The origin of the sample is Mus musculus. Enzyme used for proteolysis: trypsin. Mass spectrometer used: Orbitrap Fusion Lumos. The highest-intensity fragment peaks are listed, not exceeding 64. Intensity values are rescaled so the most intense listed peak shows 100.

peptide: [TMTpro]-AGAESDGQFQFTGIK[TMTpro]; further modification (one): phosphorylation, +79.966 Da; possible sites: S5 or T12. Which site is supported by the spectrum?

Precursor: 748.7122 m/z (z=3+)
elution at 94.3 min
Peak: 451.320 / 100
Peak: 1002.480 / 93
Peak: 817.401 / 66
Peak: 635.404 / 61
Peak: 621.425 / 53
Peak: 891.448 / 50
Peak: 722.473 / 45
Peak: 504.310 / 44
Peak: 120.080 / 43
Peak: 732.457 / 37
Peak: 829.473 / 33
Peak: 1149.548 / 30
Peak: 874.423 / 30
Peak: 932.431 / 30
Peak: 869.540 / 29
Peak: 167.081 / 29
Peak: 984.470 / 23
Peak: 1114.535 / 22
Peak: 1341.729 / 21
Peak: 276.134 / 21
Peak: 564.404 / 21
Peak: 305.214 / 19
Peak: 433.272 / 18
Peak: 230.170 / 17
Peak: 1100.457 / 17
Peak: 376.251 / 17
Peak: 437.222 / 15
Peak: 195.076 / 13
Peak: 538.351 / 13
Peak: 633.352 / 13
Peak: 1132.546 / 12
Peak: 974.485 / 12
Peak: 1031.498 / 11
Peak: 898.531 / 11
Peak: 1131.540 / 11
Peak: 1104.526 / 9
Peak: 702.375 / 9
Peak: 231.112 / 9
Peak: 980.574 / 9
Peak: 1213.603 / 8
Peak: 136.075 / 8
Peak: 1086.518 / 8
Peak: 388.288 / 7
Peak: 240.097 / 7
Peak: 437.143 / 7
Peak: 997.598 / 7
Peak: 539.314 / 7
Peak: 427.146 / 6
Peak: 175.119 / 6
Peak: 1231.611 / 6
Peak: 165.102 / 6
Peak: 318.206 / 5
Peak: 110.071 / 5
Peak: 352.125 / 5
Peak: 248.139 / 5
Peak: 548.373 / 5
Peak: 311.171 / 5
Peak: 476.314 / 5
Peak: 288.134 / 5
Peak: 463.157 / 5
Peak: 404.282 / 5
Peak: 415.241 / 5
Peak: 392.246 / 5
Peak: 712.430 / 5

Putting the modification on S5 matches y(4) at 722.473, y(5) at 869.540 and b(8) at 1100.457; putting it on T12 does not. Site = S5; peptide = [TMTpro]-AGAES[Phospho]DGQFQFTGIK[TMTpro].

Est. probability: 0.99
Peak identities:
120.080  imm(F)
248.139  internal QF-CO
276.134  internal QF
305.214  intact tag
376.251  b(1)
433.272  b(2)
451.320  y(1)
476.314  a(3)
504.310  b(3)
564.404  y(2)
621.425  y(3)
633.352  b(4)
702.375  b(5)-H3PO4
722.473  y(4)
817.401  b(6)-H3PO4
869.540  y(5)
874.423  b(7)-H3PO4
980.574  y(6)-NH3
997.598  y(6)
1002.480  b(8)-H3PO4
1100.457  b(8)
1149.548  b(9)-H3PO4